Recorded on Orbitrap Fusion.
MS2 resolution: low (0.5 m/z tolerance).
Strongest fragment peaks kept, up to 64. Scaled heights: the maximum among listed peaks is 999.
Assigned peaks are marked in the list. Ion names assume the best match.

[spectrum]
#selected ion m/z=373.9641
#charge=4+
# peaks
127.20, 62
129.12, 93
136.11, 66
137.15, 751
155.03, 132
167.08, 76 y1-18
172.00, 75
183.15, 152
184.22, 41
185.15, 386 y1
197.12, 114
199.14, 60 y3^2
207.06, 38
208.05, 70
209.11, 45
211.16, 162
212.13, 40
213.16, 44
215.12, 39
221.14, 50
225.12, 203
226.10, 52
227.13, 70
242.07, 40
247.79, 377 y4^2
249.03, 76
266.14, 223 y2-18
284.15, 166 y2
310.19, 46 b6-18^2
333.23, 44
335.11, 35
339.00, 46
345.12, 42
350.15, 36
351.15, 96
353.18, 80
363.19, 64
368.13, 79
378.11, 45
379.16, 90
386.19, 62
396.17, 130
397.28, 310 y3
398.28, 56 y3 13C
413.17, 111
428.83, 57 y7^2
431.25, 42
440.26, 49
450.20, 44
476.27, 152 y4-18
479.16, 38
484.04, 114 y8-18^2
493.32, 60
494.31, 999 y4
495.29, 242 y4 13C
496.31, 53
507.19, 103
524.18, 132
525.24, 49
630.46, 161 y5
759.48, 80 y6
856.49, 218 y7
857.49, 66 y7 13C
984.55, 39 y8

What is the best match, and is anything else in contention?
  LGNSHQPEK[+8.0142]PLVR[+10.0083] 99%

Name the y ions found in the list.
y1, y2, y3, y4, y5, y6, y7 and y8.

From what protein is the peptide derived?
Double-strand break repair protein MRE11 (MRE11, P49959), residues 352 to 364.

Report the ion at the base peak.
m/z 494.31 is due to y4, that is, the last 4 residues (PLVR), charge 1+.

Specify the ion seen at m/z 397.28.
m/z 397.28, ion y3, the last 3 residues (LVR), charge 1+.